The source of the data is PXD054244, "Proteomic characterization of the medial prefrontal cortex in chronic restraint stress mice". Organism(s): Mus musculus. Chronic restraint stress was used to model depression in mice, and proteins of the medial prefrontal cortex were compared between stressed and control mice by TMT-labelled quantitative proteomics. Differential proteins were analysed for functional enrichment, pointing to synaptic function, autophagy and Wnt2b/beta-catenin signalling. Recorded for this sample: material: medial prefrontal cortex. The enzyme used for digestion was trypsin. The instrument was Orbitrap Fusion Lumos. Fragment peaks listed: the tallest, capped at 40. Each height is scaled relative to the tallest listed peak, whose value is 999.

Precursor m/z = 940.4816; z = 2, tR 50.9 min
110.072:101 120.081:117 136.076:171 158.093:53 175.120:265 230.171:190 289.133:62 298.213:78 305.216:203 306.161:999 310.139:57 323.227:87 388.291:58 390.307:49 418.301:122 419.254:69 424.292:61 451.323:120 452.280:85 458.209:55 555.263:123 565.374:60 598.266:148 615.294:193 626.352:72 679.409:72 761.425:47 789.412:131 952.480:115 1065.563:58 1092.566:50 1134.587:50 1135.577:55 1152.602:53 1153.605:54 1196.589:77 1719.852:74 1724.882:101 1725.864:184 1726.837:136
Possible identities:
- [+304.2071]-FSSYYLSLPPDMR (0.90)
Formula: C81[13C]7H131N17[15N]2O24S
Calculated mass: 1878.9511 Da
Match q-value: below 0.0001
Protein: Asparagine synthetase [glutamine-hydrolyzing] (Asns, Q61024)
Measured neutral mass: 1878.949 Da
Order taken from the database: P9-D11
Peak identities:
- imm. F, 120.081
- imm. Y, 136.076
- y_1-NH3, 158.093
- y_1, 175.120
- y_2-NH3, 289.133
- tag ion, 305.216
- y_2, 306.161
- internal-PPD, 310.139
- a_1, 424.292
- b_1, 452.280
- y_5-NH3, 598.266
- y_5, 615.294
- b_3, 626.352
- a_4, 761.425
- b_4, 789.412
- b_5, 952.480
- b_6, 1065.563
- b_7-H2O, 1134.587
- b_7, 1152.602
- b_7 isotope, 1153.605